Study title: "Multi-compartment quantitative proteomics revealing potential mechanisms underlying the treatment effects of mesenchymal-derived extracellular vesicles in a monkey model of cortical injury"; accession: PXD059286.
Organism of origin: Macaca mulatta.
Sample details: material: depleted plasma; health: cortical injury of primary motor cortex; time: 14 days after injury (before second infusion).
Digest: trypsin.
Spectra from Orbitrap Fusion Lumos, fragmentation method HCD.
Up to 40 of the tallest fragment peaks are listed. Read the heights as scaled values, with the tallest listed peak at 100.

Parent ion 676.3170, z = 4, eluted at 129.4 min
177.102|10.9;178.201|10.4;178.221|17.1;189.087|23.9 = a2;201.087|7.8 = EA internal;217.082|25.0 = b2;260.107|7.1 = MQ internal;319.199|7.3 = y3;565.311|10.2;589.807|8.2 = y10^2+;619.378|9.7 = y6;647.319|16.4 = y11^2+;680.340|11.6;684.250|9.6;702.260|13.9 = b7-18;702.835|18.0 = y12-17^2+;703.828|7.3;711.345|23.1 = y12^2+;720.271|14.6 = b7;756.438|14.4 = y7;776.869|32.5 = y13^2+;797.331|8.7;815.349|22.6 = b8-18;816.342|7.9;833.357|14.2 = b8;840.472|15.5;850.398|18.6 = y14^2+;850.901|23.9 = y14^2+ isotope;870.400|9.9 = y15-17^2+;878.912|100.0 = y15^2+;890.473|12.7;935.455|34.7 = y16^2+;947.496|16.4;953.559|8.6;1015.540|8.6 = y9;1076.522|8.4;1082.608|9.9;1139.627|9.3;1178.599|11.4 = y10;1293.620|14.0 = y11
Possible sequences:
1) SEAEDTSLLGFMQDYMQHATKTAK (prob. 99%)
PTMs: none
Molecular formula: C115H180N30O41S2
Calculated mass: 2701.2364 Da
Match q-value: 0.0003
Neutral mass: 2701.239 Da
Peptide ends: one end was not made by the enzyme
Order taken from the database: S1-E2, A3-S7, M16-Q17, A19-K21, T22-K24